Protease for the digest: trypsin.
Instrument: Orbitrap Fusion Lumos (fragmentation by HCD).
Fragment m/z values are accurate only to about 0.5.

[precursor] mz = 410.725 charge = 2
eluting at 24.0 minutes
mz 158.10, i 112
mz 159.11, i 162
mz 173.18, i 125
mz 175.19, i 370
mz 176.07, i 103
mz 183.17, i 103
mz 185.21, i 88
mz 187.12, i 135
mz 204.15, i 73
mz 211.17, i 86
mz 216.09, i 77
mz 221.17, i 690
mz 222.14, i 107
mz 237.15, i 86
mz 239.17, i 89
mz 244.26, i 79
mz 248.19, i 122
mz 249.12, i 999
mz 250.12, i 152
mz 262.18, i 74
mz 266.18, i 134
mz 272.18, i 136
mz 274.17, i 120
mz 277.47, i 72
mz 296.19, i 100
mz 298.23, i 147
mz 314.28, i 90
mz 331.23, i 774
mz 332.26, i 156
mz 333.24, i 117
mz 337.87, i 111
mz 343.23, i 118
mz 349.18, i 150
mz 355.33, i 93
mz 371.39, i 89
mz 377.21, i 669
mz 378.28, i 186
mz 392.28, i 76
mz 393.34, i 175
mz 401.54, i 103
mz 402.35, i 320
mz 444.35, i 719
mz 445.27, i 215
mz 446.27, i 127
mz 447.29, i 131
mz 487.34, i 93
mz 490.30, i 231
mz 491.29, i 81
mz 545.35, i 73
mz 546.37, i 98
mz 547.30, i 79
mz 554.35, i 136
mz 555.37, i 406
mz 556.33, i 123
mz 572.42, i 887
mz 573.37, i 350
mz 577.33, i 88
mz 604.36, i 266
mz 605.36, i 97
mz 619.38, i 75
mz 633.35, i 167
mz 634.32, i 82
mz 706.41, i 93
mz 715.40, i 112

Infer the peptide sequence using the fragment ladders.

Converting the precursor at m/z 410.725 (2+) to neutral mass gives 819.435 Da.

y series, C-terminal residue first, counted from water plus a proton (19.018):
y1 175.19: +156.17 = R
y2 274.17: +98.98 = V
y3 331.23: +57.06 = G
y4 444.35: +113.12 = L/I
y5 572.42: +128.07 = K/Q
From the last y ion up to MH+: 248.02 = a gap that could be F + T, or M(+15.99) + T

The b ladder begins at 1.007 (a proton) and is read from the N-terminus:
b2 249.12: +248.11 = a gap that could be F + T, or M(+15.99) + T
b3 377.21: +128.09 = K/Q
b4 490.30: +113.09 = L/I
b5 547.30: +57.00 = G
From the last b ion to the whole peptide (MH+ - H2O): 255.13 = a gap that could be R + V

The steps fix (248.11 Da)(K/Q)LGVR, where a mass stands for residues that they leave open. Any L could be I.

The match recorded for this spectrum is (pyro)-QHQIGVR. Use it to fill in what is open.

248.11 = (pyro)-QH (calculated 248.091)
Peptide mass: 819.435 Da (calculated).

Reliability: 0.99
Annotated peaks: 158.10 y1-17, 175.19 y1, 221.17 a2, 249.12 b2, 274.17 y2, 331.23 y3, 349.18 a3, 355.33 y6^2+, 377.21 b3, 378.28 b3 isotope, 444.35 y4, 445.27 y4 isotope, 490.30 b4, 491.29 b4 isotope, 547.30 b5, 555.37 y5-17, 556.33 y5-17 isotope, 572.42 y5, 573.37 y5 isotope